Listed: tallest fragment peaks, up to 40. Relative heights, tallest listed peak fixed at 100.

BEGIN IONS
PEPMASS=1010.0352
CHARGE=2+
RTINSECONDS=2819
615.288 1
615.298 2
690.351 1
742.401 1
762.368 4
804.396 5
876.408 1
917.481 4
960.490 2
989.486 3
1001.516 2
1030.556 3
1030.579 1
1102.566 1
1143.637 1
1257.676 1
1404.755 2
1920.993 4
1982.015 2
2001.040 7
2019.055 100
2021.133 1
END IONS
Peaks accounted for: 690.35 y6; 804.40 y7 +N; 917.48 y8 +I; 1030.56 y9 +L; 1143.64 y10 +I; 1257.68 y11 +N; 1404.76 y12 +F; 960.49 y17^2; 615.30 b6; 762.37 b7 +F; 876.41 b8 +N; 989.49 b9 +I; 1102.57 b10 +L; 1001.52 p-NH3^2; 2019.06 p
Proposed peptides:
1. VPTSTEFNILINNNTVSR 0.90
Mods: none
Formula: C87H143N25O30
Calculated monoisotopic mass: 2018.0433 Da
Precursor mass error: +6.2 ppm
Matched intensity: 88%
Cleavages seen: 8 of 17
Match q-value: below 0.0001
Order not shown by the fragments: P2-E6, N13-R18

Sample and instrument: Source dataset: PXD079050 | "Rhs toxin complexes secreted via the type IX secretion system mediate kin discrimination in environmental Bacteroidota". Biological source: Chryseobacterium nematophagum. enzyme=trypsin. Instrument for these spectra: timsTOF HT.